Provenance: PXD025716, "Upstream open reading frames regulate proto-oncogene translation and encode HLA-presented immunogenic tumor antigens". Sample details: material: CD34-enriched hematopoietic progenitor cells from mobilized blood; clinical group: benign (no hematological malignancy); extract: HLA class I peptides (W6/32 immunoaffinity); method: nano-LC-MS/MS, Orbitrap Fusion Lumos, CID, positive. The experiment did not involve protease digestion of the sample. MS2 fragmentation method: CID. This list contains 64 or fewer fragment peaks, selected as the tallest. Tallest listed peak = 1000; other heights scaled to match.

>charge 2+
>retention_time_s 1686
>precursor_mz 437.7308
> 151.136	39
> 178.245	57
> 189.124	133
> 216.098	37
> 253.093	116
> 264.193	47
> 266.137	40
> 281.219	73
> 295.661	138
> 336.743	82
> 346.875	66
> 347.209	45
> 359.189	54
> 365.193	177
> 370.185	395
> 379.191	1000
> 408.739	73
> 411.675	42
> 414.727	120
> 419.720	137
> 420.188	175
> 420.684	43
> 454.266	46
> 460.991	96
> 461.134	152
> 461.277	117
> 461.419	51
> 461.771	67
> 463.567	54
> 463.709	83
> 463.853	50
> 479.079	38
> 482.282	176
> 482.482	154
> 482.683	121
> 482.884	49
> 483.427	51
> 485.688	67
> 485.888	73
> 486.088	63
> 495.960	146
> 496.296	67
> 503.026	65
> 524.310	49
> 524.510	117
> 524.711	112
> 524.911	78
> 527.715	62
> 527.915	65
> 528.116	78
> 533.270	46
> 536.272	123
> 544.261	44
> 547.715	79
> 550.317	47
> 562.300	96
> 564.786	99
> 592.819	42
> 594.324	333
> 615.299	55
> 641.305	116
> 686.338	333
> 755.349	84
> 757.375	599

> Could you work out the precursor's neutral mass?
873.447 Da [(m/z − 1.00728) × 2].

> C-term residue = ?
Valine, V.

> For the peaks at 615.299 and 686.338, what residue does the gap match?
It works out to 71.039, which fits alanine (A) (residue mass 71.037).

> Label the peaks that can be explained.
189.12 is y2 | 544.26 is b5 | 615.30 is b6 | 686.34 is b7 | 757.38 is b8 | 379.19 is b8^2 | 370.19 is b8-H2O^2 | 216.10 is internal GSA

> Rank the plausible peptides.
* GRWGSAAAV (very high)

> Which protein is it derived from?
Carnosine N-methyltransferase (CARNMT1, Q8N4J0), residues 35 to 43.